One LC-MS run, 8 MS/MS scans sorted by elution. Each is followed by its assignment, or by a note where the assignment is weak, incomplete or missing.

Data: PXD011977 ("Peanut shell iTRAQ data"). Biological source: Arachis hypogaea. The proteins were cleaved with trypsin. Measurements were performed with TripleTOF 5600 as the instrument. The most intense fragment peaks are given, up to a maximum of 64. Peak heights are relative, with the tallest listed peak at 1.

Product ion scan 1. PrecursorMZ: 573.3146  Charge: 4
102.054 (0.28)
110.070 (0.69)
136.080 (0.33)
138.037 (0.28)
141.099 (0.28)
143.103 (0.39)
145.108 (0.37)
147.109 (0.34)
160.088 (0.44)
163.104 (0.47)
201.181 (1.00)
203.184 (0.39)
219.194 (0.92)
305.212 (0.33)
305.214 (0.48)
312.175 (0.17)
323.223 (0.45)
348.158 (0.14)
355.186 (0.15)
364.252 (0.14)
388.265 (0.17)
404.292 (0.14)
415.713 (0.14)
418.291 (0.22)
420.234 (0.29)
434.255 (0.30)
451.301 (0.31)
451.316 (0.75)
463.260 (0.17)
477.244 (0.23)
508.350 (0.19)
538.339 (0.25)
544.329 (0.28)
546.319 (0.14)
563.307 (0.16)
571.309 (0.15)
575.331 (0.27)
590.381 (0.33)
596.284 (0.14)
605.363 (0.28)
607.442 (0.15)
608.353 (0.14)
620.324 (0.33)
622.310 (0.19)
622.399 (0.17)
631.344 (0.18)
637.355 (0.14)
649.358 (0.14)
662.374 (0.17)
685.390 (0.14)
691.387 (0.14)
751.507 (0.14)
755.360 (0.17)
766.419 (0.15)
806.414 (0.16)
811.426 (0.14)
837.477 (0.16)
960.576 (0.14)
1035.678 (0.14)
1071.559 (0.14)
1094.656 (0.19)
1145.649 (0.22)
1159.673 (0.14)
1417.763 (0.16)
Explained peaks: nothing assigned
Plausible peptides: no confident match

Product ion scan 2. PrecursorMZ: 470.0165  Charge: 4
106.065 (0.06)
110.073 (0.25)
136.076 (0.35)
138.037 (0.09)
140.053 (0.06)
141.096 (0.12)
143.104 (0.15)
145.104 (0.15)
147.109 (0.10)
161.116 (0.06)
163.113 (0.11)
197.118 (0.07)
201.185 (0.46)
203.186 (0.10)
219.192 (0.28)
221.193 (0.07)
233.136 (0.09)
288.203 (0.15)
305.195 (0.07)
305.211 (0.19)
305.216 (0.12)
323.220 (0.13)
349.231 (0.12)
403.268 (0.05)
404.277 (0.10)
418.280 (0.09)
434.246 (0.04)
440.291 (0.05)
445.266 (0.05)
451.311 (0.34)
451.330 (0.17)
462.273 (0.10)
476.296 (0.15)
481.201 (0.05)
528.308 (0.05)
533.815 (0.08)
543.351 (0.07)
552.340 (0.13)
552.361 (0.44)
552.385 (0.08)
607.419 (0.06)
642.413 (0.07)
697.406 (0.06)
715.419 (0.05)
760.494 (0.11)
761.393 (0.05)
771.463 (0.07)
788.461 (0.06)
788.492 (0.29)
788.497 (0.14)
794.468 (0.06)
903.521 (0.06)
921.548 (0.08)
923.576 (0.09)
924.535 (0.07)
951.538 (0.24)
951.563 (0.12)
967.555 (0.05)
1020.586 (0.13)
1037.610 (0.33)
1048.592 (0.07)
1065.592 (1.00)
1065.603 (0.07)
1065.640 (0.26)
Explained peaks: 136.08 [imm Y] | 305.21 [cleaved tag] | 404.28 [b1] | 451.31 [y1] | 543.35 [b2-NH3] | 552.36 [y2] | 642.41 [b3-NH3] | 697.41 [y3-H2O] | 715.42 [y3] | 760.49 [a4] | 771.46 [b4-NH3] | 788.49 [b4] | 794.47 [y4-H2O] | 951.56 [b5] | 1048.59 [b6-NH3] | 1065.60 [b6]
Plausible peptides:
1) (itraq8)-VRVEYNPYTK(itraq8): 95%

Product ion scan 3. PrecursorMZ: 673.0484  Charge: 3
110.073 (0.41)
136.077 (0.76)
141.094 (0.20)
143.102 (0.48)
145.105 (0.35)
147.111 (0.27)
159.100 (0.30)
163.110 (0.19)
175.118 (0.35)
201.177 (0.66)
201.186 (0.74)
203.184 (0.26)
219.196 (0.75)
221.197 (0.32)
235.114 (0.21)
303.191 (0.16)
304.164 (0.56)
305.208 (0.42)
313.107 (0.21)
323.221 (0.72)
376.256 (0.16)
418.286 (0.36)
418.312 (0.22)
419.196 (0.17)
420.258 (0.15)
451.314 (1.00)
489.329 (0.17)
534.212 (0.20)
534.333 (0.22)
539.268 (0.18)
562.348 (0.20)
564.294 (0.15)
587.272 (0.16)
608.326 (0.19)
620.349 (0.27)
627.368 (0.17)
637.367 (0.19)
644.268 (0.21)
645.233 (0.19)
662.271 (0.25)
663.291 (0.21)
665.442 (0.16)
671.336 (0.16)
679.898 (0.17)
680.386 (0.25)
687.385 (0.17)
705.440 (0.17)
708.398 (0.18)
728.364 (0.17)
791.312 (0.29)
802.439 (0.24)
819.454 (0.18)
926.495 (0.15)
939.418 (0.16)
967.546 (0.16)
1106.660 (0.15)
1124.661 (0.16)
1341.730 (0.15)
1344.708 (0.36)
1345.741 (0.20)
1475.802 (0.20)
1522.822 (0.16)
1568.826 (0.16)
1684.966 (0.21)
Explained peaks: nothing assigned
Plausible peptides: no reliable match

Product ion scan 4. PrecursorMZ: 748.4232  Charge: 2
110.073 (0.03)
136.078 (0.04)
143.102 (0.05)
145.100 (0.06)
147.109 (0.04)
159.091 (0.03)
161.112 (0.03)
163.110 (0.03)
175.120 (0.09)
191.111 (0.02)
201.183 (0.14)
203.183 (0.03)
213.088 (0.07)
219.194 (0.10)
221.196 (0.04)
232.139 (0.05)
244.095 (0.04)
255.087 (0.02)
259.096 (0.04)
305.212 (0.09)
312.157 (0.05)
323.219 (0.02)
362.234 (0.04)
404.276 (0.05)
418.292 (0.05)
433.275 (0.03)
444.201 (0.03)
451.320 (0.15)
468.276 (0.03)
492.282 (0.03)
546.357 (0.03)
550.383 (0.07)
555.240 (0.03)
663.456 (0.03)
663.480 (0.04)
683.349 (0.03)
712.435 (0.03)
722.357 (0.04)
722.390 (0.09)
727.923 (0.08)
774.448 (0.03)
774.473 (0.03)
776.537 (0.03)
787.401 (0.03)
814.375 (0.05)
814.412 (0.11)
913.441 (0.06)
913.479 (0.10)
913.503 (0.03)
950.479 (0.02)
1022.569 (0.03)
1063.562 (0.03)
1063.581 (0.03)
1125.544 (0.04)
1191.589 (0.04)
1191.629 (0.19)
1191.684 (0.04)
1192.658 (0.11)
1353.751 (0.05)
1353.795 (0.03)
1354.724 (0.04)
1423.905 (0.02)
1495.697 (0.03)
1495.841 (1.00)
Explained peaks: 175.12 [y1] | 305.21 [cleaved tag] | 362.23 [b1] | 433.28 [b2] | 546.36 [b3] | 722.39 [y6] | 774.47 [b5] | 950.48 [y8] | 1063.58 [y9] | 1495.84 [prec]
Plausible peptides:
1) (itraq8)-GALLDTEFAVR: 55%

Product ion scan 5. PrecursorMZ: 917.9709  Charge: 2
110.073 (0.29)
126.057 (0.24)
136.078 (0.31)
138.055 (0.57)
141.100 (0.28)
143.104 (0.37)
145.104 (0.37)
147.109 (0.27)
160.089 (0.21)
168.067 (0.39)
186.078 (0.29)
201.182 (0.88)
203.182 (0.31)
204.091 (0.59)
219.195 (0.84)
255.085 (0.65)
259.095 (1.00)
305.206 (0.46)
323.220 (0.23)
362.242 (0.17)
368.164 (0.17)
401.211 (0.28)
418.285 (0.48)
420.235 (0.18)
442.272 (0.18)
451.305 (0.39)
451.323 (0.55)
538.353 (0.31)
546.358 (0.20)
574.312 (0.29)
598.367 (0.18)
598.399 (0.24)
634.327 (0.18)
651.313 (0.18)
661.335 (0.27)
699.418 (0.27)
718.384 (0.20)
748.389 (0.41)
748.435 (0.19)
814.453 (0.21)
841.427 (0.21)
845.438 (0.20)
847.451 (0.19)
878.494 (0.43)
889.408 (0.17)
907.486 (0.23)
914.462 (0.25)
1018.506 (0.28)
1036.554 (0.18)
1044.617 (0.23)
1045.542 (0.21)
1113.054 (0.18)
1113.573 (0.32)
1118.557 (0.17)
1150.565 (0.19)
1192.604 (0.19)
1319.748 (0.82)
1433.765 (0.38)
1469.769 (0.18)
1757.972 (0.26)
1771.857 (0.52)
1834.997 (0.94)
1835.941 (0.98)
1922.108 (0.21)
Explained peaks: nothing assigned
Plausible peptides: unassigned

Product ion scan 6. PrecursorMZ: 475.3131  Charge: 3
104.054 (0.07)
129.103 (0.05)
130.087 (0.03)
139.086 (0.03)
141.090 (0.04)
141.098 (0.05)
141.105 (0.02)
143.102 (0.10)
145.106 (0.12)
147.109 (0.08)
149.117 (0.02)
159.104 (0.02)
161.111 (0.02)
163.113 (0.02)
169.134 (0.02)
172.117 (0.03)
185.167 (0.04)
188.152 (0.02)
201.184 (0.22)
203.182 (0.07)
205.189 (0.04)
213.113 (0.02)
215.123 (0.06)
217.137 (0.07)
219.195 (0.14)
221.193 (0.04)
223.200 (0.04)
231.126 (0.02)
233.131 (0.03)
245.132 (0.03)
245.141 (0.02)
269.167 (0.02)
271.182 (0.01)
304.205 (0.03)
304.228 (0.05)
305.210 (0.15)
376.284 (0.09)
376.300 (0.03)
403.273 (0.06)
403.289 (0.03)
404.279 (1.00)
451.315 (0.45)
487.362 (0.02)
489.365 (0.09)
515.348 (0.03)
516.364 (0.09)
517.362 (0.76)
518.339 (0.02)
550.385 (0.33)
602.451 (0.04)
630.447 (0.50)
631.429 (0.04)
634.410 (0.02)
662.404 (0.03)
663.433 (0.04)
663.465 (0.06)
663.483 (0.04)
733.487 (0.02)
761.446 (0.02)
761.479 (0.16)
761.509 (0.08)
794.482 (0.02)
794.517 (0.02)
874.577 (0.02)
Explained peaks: 104.05 [imm M] | 217.14 [internal IM-CO] | 245.13 [internal IM] | 305.21 [cleaved tag] | 376.28 [a1] | 404.28 [b1] | 451.32 [y1] | 489.37 [a2] | 517.36 [b2] | 550.39 [y2] | 602.45 [a3] | 630.45 [b3] | 663.47 [y3] | 733.49 [a4] | 761.48 [b4] | 794.52 [y4] | 874.58 [b5]
Plausible peptides:
1) (itraq8)-VIIMLVK(itraq8): 85%

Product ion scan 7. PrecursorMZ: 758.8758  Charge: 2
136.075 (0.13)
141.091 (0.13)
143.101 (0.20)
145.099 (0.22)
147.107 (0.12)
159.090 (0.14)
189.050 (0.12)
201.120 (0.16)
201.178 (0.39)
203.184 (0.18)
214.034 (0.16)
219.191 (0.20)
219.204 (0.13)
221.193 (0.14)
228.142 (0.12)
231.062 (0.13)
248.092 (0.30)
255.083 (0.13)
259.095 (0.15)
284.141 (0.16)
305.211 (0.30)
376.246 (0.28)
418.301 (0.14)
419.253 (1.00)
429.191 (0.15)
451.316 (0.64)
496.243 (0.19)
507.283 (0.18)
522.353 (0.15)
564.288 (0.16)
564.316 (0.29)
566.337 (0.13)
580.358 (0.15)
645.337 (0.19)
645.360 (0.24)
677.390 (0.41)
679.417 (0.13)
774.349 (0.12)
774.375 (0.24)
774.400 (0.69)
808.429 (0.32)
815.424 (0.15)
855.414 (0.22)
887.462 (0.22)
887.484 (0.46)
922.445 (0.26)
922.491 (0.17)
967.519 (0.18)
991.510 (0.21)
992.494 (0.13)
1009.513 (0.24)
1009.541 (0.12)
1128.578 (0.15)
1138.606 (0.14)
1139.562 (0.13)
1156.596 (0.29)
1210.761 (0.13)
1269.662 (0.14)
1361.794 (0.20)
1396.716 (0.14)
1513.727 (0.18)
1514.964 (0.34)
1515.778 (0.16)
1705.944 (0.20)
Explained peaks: nothing assigned
Plausible peptides: not identified

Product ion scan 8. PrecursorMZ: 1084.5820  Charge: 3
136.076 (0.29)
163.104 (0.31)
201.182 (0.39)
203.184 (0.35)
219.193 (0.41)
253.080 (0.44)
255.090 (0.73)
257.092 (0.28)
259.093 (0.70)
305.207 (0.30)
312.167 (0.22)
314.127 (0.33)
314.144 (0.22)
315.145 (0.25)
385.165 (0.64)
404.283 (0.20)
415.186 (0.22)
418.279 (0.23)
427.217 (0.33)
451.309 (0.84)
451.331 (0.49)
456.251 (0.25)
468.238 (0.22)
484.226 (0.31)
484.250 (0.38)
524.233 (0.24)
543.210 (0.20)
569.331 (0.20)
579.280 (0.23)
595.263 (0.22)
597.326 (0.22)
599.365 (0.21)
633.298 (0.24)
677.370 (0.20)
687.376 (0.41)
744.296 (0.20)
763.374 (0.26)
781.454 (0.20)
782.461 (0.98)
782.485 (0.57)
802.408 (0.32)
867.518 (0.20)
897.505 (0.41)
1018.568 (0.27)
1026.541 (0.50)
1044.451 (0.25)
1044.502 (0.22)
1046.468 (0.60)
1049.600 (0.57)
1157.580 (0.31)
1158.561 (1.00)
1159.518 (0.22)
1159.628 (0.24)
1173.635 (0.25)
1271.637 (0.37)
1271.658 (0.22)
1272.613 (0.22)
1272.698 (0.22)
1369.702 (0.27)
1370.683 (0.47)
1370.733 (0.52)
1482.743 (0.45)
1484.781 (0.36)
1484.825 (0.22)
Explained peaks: 404.28 [b1] | 782.46 [y4]
Plausible peptides:
1) (itraq8)-VDLK(itraq8)AWIC(cam)VSDNFDVVETTK(itraq8): 20%
2) (ac)-MRPAVIATLLLLLLMVEISSC(cam)M(ox)ATYNNR: 15%
3) (ac)-MRPAVIATLLLLLLM(ox)VEISSC(cam)MATYNNR: 10%